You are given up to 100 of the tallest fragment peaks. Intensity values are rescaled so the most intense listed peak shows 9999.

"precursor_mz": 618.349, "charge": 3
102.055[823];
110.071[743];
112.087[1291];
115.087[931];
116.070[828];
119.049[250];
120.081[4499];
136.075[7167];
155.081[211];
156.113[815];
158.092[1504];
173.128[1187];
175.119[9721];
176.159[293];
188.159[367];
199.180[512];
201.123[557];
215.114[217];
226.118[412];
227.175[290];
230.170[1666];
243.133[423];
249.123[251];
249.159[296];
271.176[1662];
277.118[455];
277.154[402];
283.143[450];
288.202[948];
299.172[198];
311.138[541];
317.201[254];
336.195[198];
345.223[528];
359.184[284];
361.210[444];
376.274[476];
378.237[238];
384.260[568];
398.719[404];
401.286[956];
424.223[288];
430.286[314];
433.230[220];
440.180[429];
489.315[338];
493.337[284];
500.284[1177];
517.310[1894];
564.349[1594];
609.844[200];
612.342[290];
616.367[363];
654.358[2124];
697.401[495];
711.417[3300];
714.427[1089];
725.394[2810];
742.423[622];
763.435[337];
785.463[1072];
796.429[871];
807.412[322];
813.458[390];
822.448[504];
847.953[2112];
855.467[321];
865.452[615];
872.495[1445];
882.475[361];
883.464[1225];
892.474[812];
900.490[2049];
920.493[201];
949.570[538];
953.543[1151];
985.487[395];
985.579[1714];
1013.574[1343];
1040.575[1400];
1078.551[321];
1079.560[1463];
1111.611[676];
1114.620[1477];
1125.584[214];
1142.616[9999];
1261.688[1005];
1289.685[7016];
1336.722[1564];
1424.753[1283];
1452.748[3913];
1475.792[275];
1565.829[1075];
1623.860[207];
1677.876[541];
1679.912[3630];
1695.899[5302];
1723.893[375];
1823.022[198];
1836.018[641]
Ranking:
#1 (+229.16)-MRPGAASIEFYLLR [0.50]
#2 (+229.16)-MRPGAASLEFYLLR [0.50]
Leucine and isoleucine cannot be told apart here.
Interpreted peaks, assuming the first: 1142.62 b9, 175.12 y1, 136.08 imm(Y), 1289.69 b10, 120.08 imm(F), 1452.75 b11, 711.42 y5, 725.39 b5-17, 654.36 b4-17, 900.49 b7, 517.31 b2, 985.58 a8, 230.17 cleaved tag, 271.18 y2-17, 564.35 y4, 1336.72 y12, 158.09 y1-17, 1114.62 a9, 872.50 a7, 1040.58 y8, 1013.57 b8, 112.09 imm(R-17), 1424.75 a11, 883.46 b7-17, 173.13 internal SI-28, 500.28 b2-17, 953.54 y7, 714.43 a5, 1565.83 b12, 785.46 a6, 1261.69 a10, 401.29 y3, 288.20 y2, 796.43 b6-17, 102.06 imm(E), 1111.61 y9, 742.42 b5, 384.26 y3-17, 201.12 internal SI, 311.14 internal FY, 199.18 internal LL-28, 822.45 y6-18, 277.12 internal EF, 283.14 internal FY-28, 361.21 b1, 440.18 internal EFY, 243.13 internal IE, 226.12 internal PGA, 398.72 b6-17^2, 277.15 internal YL, 813.46 b6, 882.48 b7-18, 489.32 a2, 249.16 internal YL-28, 612.34 p-18^3, 227.18 internal LL, 424.22 internal FYL, 1475.79 y13-17, 249.12 internal EF-28, 1125.58 b9-17, 155.08 internal PG, 336.20 b4^2, 299.17 b3-17^2

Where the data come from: The biological source of the sample is Nematostella vectensis. Conditions of this sample: material: decellularized mesoglea (extracellular matrix). Digest: trypsin. Source instrument: Q Exactive.